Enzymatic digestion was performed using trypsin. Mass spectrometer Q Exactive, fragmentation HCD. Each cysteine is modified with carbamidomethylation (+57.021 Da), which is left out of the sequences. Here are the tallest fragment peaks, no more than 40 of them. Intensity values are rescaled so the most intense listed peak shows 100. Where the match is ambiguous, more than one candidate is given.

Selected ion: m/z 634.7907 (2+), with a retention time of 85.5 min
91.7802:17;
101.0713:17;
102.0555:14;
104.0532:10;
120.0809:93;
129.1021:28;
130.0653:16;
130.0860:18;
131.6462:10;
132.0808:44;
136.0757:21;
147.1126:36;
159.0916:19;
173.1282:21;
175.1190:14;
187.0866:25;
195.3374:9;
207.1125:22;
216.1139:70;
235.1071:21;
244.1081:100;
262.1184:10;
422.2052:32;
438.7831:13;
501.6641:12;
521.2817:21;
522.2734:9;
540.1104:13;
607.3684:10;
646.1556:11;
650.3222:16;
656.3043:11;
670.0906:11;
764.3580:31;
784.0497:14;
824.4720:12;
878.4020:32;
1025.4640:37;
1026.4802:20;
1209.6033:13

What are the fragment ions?
y1 +K = 147.1126 | y4 +GSM = 422.2052 | y5 +V = 521.2817 | y6 +E = 650.3222 | y7 +N = 764.3580 | y8 +N = 878.4020 | y9 +F = 1025.4640 | b2 +GW = 244.1081 | y1-H2O = 129.1021 | y1-NH3 = 130.0860 | a2 = 216.1139 | int. FN = 262.1184 | imm(E) = 102.0555 | imm(M) = 104.0532 | imm(F) = 120.0809 | imm(W) = 159.0916

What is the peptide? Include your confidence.
GWFNNEVGSMK, probability 99%

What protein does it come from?
Beta-crystallin A1 (Cryba1, P02525), residues 135 to 145; it is shared, with other genes numbering 1.